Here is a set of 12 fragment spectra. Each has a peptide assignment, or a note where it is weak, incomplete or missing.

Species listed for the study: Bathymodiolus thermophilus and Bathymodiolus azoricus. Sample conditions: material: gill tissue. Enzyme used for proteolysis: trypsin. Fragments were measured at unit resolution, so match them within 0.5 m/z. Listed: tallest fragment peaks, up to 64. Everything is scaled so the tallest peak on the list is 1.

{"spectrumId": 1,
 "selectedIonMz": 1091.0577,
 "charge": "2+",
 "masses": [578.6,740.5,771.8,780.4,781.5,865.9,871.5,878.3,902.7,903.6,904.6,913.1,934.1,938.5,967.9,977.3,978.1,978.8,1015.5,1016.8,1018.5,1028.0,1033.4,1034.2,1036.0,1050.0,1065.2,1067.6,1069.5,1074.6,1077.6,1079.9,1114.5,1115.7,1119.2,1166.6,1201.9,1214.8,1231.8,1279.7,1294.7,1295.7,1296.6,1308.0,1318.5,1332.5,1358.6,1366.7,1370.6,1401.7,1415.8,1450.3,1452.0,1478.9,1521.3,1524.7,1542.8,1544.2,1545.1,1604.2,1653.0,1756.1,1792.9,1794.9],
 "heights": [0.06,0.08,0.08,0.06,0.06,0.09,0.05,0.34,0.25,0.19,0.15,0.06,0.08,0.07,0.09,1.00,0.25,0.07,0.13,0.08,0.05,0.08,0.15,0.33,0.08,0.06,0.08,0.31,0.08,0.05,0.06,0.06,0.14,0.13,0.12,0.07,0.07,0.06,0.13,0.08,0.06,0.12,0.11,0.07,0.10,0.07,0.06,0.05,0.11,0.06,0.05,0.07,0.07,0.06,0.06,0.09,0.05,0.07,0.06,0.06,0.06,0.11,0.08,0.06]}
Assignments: a7 740.5 | y13^2+ 771.8 | y15^2+ 878.3 | y7 902.7 | y17^2+ 977.3 | y8 1015.5 | y18^2+ 1033.4 | b10 1067.6 | y9 1114.5 | b11 1166.6 | b12 1279.7 | y13-H2O 1524.7 | y13 1542.8 | b16 1792.9
Leading candidate: DIPTPDESLVVIHFNDLEK
ID confidence: 90%
Mass error: +0.3 ppm
Matched intensity: 40%

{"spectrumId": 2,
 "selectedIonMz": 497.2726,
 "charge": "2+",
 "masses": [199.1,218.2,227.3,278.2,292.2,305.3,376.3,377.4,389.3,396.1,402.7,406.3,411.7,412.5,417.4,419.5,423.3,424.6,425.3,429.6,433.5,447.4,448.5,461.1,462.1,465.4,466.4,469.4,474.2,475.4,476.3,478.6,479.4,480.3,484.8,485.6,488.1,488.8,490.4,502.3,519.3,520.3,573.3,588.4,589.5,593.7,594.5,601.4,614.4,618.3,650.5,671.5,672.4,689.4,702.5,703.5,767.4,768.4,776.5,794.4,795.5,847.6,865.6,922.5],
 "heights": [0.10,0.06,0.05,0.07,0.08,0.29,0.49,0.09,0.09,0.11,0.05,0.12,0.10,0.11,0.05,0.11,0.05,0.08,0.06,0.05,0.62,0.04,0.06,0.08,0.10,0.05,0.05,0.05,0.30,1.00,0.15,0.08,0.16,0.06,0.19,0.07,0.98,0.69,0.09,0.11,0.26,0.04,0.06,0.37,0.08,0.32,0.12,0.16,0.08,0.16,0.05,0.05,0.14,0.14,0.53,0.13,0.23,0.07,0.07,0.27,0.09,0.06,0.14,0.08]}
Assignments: y2 218.2 | b3 292.2 | y3 305.3 | y4 376.3 | y4 M+1 377.4 | b4-NH3 389.3 | b4 406.3 | y8^2+ 433.5 | y9^2+ 462.1 | y5 475.4 | y5 M+1 476.3 | prec-H2O^2+ 488.1 | b5-NH3 502.3 | b5 519.3 | b5 M+1 520.3 | y6 588.4 | y6 M+1 589.5 | b6-NH3 601.4 | b6 618.3 | b7-H2O 671.5 | b7-NH3 672.4 | b7 689.4 | y7 702.5 | y7 M+1 703.5 | b8 776.5 | y8 865.6 | y9 922.5
Leading candidate: AGYNLVASAK
ID confidence: 99%
Mass error: +1.6 ppm
Matched intensity: 60%

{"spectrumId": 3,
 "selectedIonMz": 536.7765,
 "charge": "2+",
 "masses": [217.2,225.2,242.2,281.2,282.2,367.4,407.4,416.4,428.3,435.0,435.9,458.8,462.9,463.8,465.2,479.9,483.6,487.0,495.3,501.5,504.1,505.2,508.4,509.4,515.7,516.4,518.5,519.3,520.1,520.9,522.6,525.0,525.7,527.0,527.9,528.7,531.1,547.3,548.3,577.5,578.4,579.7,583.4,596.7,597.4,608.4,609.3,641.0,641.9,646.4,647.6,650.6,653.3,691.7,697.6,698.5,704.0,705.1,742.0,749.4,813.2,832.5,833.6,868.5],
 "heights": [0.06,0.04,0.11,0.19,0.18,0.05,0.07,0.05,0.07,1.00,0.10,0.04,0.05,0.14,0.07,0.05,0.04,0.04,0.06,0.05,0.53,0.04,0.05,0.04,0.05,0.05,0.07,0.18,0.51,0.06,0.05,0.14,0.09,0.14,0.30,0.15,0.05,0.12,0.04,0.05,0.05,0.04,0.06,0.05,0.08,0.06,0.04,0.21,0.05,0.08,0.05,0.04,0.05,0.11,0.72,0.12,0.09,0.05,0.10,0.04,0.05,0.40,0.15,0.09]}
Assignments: y3 367.4 | y7^2+ 435.0 | b4 465.2 | y4 495.3 | prec-H2O^2+ 527.9 | y5 608.4 | y7 868.5
Leading candidate: FGPYLQYGK
ID confidence: 65%
Alternative assignments: FGPYIQYGK [25%]

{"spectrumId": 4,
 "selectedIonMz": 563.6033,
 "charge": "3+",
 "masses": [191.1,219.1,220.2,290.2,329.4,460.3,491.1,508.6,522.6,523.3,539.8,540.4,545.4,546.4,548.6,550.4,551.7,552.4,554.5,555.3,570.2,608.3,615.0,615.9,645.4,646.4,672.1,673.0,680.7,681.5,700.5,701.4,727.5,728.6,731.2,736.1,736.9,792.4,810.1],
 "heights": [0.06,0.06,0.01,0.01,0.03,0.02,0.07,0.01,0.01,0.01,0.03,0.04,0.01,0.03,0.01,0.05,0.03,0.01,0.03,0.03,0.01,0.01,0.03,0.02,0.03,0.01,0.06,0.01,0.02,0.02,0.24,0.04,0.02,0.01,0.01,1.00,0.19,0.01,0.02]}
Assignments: b5 546.4 | b12^2+ 672.1 | b13^2+ 700.5
Leading candidate: VDAIFKYEGDGFGDR
ID confidence: 80%

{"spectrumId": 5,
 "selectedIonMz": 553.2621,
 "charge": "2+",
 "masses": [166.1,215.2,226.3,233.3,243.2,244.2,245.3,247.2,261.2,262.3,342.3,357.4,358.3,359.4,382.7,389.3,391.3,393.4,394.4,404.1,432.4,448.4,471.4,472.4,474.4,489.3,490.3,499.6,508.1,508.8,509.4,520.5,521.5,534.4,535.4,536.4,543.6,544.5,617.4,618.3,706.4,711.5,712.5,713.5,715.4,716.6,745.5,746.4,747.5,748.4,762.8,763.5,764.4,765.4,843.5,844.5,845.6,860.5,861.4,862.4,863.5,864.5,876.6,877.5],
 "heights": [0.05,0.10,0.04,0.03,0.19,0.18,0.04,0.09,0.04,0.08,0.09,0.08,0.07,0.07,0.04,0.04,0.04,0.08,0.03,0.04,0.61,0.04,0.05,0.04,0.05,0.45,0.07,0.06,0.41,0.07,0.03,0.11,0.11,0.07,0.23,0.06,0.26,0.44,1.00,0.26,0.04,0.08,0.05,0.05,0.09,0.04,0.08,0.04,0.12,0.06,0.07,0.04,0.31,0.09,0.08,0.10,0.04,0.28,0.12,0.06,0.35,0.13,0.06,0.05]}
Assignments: a2 215.2 | b2 243.2 | y2 262.3 | b3 342.3 | y6^2+ 382.7 | y3 391.3 | y7^2+ 432.4 | b4-H2O 471.4 | b4 489.3 | b4 M+1 490.3 | y4 520.5 | prec-H2O^2+ 544.5 | y5 617.4 | y5 M+1 618.3 | b6 715.4 | b6 M+1 716.6 | y6-NH3 747.5 | y6-NH3 M+1 748.4 | y6 764.4 | y6 M+1 765.4 | b7 844.5 | b7 M+1 845.6 | y7 863.5 | y7 M+1 864.5
Leading candidate: LEVM[Oxidation]PEESR
ID confidence: 98%
Mass error: -2.2 ppm
Matched intensity: 59%

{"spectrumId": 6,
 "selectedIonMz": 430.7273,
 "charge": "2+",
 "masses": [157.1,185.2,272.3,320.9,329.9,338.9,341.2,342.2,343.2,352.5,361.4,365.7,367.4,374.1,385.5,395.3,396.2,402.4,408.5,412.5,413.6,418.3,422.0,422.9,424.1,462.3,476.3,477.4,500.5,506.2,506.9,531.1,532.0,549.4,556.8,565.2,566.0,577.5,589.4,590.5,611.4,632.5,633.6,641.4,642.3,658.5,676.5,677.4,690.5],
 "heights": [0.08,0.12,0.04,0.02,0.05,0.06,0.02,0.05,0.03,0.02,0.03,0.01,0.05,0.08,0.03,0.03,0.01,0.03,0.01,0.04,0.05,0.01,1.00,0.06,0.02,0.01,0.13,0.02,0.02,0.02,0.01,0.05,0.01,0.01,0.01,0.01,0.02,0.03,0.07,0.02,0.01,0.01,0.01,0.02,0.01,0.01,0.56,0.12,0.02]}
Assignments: b2 185.2 | b3 272.3 | y6^2+ 338.9 | y3 361.4 | b4-H2O 367.4 | b4 385.5 | y7^2+ 395.3 | prec-H2O^2+ 422.0 | y4 476.3 | y4 M+1 477.4 | b5 500.5 | y5 589.4 | y5 M+1 590.5 | y6 676.5 | y6 M+1 677.4
Leading candidate: ALSIDEGR
ID confidence: 99%
Mass error: +0.1 ppm
Matched intensity: 73%

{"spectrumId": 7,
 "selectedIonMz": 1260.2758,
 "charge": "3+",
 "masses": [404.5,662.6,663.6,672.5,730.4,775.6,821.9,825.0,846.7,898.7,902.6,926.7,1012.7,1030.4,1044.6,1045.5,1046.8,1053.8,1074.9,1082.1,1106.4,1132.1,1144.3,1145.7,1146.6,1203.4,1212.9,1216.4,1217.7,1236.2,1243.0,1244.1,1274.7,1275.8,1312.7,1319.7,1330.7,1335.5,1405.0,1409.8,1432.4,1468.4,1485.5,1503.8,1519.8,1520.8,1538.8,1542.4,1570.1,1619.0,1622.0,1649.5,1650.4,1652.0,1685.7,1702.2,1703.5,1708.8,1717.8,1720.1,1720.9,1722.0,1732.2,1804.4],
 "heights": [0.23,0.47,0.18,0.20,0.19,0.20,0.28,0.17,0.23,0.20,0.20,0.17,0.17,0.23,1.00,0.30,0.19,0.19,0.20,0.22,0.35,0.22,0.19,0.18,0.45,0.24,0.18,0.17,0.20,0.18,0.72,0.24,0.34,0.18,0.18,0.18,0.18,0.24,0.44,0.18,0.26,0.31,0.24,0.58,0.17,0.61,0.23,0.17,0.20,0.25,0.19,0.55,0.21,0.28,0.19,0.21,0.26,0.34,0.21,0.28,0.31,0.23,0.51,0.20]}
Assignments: y6 662.6 | y6 M+1 663.6 | y7 775.6 | y8 846.7 | y19^2+ 1030.4 | y10 1044.6 | y10 M+1 1045.5 | b21^2+ 1082.1 | y11 1145.7 | y34^3+ 1203.4 | y12 1274.7 | y12 M+1 1275.8 | y14 1503.8 | b15 1519.8 | b17 1720.1 | b17 M+1 1720.9 | y16 1732.2
Leading candidate: ATTGDGDDKNTTQTITVTLNDLNDETPTAITLTGDR
ID confidence: 90%
Mass error: +0.7 ppm
Matched intensity: 32%

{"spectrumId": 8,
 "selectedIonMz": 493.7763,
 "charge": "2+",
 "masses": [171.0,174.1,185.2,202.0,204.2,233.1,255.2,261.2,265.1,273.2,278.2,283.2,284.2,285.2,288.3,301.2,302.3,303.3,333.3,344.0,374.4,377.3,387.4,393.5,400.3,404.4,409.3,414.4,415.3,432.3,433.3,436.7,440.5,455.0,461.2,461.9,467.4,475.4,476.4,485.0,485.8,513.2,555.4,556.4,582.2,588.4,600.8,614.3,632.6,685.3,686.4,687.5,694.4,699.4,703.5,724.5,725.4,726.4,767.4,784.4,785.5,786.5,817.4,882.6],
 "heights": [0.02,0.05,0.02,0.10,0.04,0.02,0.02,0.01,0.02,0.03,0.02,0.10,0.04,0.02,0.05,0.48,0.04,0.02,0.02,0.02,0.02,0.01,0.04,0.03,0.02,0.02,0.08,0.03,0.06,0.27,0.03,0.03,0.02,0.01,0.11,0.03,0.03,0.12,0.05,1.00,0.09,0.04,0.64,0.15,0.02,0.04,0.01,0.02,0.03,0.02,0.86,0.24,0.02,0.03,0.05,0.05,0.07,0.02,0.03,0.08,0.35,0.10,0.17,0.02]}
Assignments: a2 174.1 | b2 202.0 | a3 273.2 | b3-H2O 283.2 | y2 288.3 | b3 301.2 | y3 387.4 | b4 432.3 | b4 M+1 433.3 | prec-H2O^2+ 485.0 | y5 555.4 | y5 M+1 556.4 | y6 686.4 | y6 M+1 687.5 | b7 699.4 | a8 784.4 | y7 785.5 | y7 M+1 786.5
Leading candidate: NSVMPAVIR
ID confidence: 99%
Mass error: +0.2 ppm
Matched intensity: 73%

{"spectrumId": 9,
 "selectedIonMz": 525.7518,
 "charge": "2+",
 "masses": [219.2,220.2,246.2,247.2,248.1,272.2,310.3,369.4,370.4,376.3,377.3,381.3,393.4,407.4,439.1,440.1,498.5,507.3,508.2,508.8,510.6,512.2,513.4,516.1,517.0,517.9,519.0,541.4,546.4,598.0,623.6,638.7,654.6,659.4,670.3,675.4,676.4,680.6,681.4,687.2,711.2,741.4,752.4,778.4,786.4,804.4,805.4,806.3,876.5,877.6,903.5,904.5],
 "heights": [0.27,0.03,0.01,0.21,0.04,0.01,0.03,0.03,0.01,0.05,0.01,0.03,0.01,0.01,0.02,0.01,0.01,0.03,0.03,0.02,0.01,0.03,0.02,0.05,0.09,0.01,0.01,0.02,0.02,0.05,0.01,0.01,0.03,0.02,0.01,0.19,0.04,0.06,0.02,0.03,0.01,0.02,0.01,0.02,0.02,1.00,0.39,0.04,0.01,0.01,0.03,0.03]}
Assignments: a2 219.2 | b2 247.2 | y2 310.3 | b3 376.3 | b3 M+1 377.3 | y3 381.3 | prec-H2O^2+ 517.0 | y5 675.4 | y5 M+1 676.4 | b6 741.4 | y6 804.4 | y6 M+1 805.4 | y7 903.5 | b7 904.5
Leading candidate: FVEYMAYK
ID confidence: 99%
Mass error: -0.1 ppm
Matched intensity: 74%

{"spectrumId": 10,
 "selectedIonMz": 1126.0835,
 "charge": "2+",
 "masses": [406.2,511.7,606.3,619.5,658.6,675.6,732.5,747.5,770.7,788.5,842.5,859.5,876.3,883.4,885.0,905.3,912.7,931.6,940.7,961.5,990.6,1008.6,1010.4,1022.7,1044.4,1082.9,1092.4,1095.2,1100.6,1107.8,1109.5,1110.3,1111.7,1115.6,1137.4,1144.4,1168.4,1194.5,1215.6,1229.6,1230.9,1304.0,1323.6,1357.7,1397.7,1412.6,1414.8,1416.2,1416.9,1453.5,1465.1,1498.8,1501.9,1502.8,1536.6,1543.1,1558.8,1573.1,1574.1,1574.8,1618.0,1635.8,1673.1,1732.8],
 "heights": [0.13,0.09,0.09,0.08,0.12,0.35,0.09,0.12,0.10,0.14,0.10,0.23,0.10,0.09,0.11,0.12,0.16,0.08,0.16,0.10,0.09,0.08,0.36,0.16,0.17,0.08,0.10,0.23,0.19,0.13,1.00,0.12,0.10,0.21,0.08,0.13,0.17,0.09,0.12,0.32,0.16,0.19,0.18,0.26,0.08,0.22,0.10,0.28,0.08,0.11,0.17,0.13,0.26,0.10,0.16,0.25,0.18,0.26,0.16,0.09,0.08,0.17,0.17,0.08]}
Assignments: y6 675.6 | b7-H2O 732.5 | y7 788.5 | y8-NH3 842.5 | y8 859.5 | b9-H2O 876.3 | y20-H2O^2+ 1010.4 | b10 1022.7 | y11 1115.6 | y12 1229.6 | y13 1357.7 | y14-NH3 1397.7 | y14 1414.8 | y15 1501.9 | y15 M+1 1502.8 | b16-H2O 1558.8 | y16 1573.1 | y16 M+1 1574.1
Leading candidate: TLTYTVASGQNGQAAINETALK
ID confidence: 90%
Mass error: +1.4 ppm
Matched intensity: 33%

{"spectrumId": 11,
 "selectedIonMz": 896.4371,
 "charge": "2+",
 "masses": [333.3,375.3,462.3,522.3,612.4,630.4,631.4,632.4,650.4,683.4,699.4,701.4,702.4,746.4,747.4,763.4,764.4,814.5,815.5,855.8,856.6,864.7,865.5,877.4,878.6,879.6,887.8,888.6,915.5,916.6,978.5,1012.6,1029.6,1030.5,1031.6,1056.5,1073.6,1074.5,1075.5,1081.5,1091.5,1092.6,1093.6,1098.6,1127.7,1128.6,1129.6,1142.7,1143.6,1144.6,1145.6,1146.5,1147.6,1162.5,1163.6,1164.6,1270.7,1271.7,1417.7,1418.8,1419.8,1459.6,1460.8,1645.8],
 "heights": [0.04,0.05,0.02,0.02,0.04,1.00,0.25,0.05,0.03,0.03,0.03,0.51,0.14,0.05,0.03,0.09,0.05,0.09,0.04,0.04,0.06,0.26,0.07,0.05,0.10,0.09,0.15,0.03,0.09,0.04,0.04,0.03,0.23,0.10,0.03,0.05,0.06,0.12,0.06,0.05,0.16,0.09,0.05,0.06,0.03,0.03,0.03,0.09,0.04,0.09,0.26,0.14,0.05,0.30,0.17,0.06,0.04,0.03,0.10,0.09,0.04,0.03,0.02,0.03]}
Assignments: y3 333.3 | b3 375.3 | y4 462.3 | b4 522.3 | y6 630.4 | y6 M+1 631.4 | b5 650.4 | y7-H2O 683.4 | y7 701.4 | y7 M+1 702.4 | b6-NH3 746.4 | b6-NH3 M+1 747.4 | b6 763.4 | b6 M+1 764.4 | y8 814.5 | y8 M+1 815.5 | b7 877.4 | prec-H2O^2+ 887.8 | y9 915.5 | y9 M+1 916.6 | b8 978.5 | y10-NH3 1012.6 | y10 1029.6 | y10 M+1 1030.5 | b9-H2O 1073.6 | b9-NH3 1074.5 | b9-NH3 M+1 1075.5 | b9 1091.5 | b9 M+1 1092.6 | y11 1142.7 | y11 M+1 1143.6 | b10-H2O 1144.6 | b10-NH3 1145.6 | b10-NH3 M+1 1146.5 | b10 1162.5 | b10 M+1 1163.6 | y12 1270.7 | y12 M+1 1271.7 | y13 1417.7 | y13 M+1 1418.8 | b13 1459.6 | b13 M+1 1460.8 | b15 1645.8
Leading candidate: M[Oxidation]NIM[Oxidation]QLNTLAPAEGEK
ID confidence: 99%
Mass error: +3.0 ppm
Matched intensity: 80%

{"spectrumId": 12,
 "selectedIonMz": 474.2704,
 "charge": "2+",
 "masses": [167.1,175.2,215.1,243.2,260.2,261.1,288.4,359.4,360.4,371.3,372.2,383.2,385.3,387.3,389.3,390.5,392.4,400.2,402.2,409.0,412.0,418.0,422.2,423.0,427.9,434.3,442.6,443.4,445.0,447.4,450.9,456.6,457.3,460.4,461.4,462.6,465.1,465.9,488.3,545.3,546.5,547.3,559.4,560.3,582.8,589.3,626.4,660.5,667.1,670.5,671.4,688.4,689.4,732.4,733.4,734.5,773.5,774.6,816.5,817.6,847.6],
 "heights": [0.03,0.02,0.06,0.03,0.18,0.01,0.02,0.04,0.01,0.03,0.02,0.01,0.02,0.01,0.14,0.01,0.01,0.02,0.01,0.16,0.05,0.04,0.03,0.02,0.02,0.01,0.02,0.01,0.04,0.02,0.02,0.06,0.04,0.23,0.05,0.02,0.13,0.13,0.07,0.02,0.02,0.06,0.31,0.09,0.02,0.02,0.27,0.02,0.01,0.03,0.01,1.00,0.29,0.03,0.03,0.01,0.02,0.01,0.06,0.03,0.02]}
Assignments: b2-NH3 243.2 | b2 260.2 | y3 359.4 | y3 M+1 360.4 | b3-H2O 371.3 | b3 389.3 | b3 M+1 390.5 | y7^2+ 409.0 | y4 460.4 | y4 M+1 461.4 | prec-H2O^2+ 465.1 | b4 488.3 | y5 559.4 | y5 M+1 560.3 | y6-H2O 670.5 | y6 688.4 | y6 M+1 689.4 | b7 773.5 | b7 M+1 774.6 | y7 816.5 | y7 M+1 817.6
Leading candidate: MKEVTALR
ID confidence: 99%
Mass error: -0.8 ppm
Matched intensity: 69%